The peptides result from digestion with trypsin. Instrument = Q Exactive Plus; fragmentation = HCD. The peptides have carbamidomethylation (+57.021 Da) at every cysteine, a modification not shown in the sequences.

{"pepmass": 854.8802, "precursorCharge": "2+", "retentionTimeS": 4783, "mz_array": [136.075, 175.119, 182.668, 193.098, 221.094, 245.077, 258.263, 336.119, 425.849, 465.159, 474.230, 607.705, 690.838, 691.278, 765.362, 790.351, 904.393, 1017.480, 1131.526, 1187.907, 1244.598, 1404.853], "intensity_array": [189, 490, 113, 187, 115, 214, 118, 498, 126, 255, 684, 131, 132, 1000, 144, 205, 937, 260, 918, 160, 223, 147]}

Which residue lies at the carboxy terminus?
R (arginine).

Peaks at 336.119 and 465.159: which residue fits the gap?
Here the gap is 129.040, a match for glutamate (E) with its residue mass of 129.043.

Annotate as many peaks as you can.
y(1) at 175.119, y(4) at 474.230, y(6) at 691.278, y(7) at 790.351, y(8) at 904.393, y(9) at 1017.480, y(10) at 1131.526, y(11) at 1244.598, b(2) at 221.094, b(3) at 336.119, b(4) at 465.159, a(2) at 193.098, int. DE at 245.077, Y immonium at 136.075

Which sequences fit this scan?
* GYDEINLNVGCPSDR, probability 0.99